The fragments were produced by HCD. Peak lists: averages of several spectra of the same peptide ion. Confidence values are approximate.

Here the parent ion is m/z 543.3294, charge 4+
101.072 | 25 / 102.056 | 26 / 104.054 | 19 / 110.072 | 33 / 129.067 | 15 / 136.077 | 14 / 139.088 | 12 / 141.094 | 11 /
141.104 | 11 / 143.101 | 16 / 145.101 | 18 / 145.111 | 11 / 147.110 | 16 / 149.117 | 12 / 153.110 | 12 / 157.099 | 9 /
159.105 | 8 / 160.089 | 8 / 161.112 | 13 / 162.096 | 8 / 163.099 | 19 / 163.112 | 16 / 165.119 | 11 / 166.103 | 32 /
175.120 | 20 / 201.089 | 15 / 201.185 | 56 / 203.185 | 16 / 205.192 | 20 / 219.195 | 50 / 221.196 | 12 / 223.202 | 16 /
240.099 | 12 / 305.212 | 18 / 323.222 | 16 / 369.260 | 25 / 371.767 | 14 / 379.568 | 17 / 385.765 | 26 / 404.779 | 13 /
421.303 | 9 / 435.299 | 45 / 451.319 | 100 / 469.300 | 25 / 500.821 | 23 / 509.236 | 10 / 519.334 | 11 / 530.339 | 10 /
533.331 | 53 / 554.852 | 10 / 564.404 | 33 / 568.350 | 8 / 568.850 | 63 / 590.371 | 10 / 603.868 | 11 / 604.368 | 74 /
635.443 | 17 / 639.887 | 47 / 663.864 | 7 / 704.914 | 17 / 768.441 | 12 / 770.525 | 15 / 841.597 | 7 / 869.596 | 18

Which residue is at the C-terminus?
K, that is, lysine.

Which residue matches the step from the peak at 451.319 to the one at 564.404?
Taking the difference yields 113.085, in agreement with leucine or isoleucine (L/I), residue mass 113.084.

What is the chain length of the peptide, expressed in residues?
Its length is 12 residues.

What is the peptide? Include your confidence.
* [iTRAQ8plex]-K[iTRAQ8plex]AEQAAAEQALK[iTRAQ8plex] (confident, 99%)

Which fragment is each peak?
101.072 is imm. Q, 102.056 is imm. E, 305.212 is tag ion, 369.260 is b1²⁺, 404.779 is b2²⁺, 451.319 is y1, 469.300 is b3²⁺, 533.331 is b4²⁺, 564.404 is y2, 568.850 is b5²⁺, 604.368 is b6²⁺, 635.443 is y3, 639.887 is b7²⁺, 768.441 is b9²⁺

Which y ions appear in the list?
y1, y2 and y3.